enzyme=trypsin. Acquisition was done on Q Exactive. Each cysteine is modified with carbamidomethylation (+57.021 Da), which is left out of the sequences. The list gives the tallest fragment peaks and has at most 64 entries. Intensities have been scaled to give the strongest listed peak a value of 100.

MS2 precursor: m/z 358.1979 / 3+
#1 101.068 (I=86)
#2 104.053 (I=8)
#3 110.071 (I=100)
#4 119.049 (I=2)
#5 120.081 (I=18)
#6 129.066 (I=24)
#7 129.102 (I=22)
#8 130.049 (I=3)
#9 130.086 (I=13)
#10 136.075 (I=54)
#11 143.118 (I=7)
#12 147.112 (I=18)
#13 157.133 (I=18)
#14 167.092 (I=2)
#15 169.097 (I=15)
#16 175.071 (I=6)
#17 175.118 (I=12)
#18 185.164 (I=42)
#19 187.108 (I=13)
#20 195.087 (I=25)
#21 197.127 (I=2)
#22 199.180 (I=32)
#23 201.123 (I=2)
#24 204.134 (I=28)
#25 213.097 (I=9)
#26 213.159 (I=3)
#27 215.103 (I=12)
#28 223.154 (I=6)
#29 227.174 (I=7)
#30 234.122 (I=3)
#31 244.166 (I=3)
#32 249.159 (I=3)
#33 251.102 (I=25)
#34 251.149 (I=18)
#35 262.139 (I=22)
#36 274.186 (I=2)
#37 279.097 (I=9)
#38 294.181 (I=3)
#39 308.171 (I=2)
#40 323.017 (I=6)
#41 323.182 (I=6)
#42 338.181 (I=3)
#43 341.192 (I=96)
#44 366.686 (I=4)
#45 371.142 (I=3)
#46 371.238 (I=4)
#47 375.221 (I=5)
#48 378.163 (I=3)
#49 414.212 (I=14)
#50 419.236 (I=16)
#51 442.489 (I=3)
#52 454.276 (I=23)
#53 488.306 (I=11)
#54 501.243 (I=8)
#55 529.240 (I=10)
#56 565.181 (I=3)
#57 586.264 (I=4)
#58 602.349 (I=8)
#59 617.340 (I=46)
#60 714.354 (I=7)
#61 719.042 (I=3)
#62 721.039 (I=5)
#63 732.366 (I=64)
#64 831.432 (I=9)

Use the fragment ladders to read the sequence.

The precursor ion at m/z 358.1979 carries charge 3+, so its neutral mass is 1071.572 Da.

y series, C-terminal end first, starting from the mass of water plus a proton (19.018):
y1 147.112: +128.094 = K
y2 204.134: +57.022 = G
y3 341.192: +137.058 = H
y4 454.276: +113.084 = L/I
y5 617.340: +163.064 = Y
y6 732.366: +115.026 = D
y7 831.432: +99.066 = V
End of the y ladder to MH+: 241.15 = tentatively L/I + Q, order unknown

These singly charged ions give only part of the sequence: [241.15]VDYLHGK. I and L are not distinguished.

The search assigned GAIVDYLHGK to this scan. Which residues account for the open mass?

The gap of 241.15 is GAI, calculated 241.143.
The whole peptide comes to 1071.571 Da, against 1071.572 measured.

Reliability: secure, 99%
Peaks accounted for: y(1) +K 147.112, y(2) +G 204.134, y(3) +H 341.192, y(4) +L 454.276, y(5) +Y 617.340, y(6) +D 732.366, y(6)^2+ 366.686, y(7) +V 831.432, b(2) +GA 129.066, y(1)-18 129.102, y(1)-17 130.086, y(2)-17 187.108, y(3)-18 323.182, y(6)-18 714.354, int(HG-28) 167.092, int(IV-28) 185.164, int(HG) 195.087, int(IV) 213.159, int(VD) 215.103, int(LH-28) 223.154, int(DY-28) 251.102, int(LH) 251.149, int(DY) 279.097, int(LHG) 308.171, int(VDY) 378.163, int(YLH) 414.212, int(DYLH) 529.240, immonium H 110.071, immonium Y 136.075